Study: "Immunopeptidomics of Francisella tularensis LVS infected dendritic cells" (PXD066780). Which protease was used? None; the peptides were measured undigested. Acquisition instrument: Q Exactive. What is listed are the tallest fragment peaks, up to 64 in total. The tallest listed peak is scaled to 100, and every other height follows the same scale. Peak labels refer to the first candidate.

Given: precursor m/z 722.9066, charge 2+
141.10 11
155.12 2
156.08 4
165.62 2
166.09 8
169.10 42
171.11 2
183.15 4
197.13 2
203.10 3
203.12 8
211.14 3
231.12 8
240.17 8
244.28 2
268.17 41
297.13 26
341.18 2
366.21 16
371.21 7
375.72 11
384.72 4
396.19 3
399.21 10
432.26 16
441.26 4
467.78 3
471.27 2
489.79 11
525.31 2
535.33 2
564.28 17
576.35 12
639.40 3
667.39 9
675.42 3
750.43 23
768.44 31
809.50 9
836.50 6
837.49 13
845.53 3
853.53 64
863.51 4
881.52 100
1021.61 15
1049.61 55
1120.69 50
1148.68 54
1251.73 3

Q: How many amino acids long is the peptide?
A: 13 residues long.

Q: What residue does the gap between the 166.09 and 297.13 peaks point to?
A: The difference is 131.04, which corresponds to methionine (M), residue mass 131.04.

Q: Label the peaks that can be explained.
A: 141.10 PA-28 internal, 166.09 y1, 169.10 PA internal, 171.11 AV internal, 183.15 IP-28 internal, 197.13 PV internal, 203.12 VM-28 internal, 211.14 IP internal, 231.12 VM internal, 268.17 PAV internal, 297.13 y2, 375.72 b7-18^2, 384.72 b7^2, 396.19 y3, 399.21 PAVM internal, 432.26 b8-18^2, 441.26 b8^2, 471.27 b4, 489.79 b9^2, 525.31 b10^2, 564.28 y5, 639.40 a6, 667.39 b6, 750.43 b7-18, 768.44 b7, 853.53 a8, 863.51 b8-18, 881.52 b8, 1021.61 a10, 1049.61 b10, 1120.69 a11, 1148.68 b11

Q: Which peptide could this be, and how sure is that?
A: RLNSPVTIPAVMF
Probability: 99%

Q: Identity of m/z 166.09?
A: m/z 166.09, ion y1, the last residue (F), charge 1+.

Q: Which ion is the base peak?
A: The ion b8 gives the peak at m/z 881.52; it corresponds to the first 8 residues (RLNSPVTI), charge 1+.

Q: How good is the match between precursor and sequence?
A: The theoretical value, m/z 722.9027, yields a relative error of +5.4 ppm.

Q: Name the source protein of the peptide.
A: Prostaglandin E2 receptor EP4 subtype (Ptger4, P32240, Mus musculus), residues 41 to 53.